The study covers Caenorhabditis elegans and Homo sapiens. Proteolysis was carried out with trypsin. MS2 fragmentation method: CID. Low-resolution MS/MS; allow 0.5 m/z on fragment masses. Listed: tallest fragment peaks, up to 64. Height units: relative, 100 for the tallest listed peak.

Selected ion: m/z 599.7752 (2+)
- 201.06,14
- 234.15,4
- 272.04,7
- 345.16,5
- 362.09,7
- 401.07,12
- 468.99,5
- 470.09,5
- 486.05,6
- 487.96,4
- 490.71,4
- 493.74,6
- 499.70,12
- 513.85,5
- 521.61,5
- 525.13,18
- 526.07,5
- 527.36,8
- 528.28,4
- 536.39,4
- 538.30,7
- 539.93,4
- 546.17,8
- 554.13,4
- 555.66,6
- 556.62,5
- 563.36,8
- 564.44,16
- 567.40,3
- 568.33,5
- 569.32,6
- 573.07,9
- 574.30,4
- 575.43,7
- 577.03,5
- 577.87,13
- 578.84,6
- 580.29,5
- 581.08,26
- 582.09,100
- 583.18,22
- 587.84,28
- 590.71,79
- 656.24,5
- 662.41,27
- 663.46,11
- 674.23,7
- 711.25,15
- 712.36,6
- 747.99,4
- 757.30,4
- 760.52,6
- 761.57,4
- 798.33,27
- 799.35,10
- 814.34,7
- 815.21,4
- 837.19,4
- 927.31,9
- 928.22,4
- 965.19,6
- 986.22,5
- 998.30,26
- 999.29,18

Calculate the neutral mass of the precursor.
(m/z − 1.00728) × 2 = 1197.536 Da.

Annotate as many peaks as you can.
234.15 y2 | 272.04 a3 | 345.16 y3-NH3 | 362.09 y3 | 401.07 b4 | 582.09 y5 | 583.18 y5 isotope | 590.71 p-H2O++ | 798.33 y7 | 799.35 y7 isotope | 837.19 b8 | 965.19 b9 | 986.22 y9

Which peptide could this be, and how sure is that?
  VLSTTDAC[Methylthio]QSK, probability 90%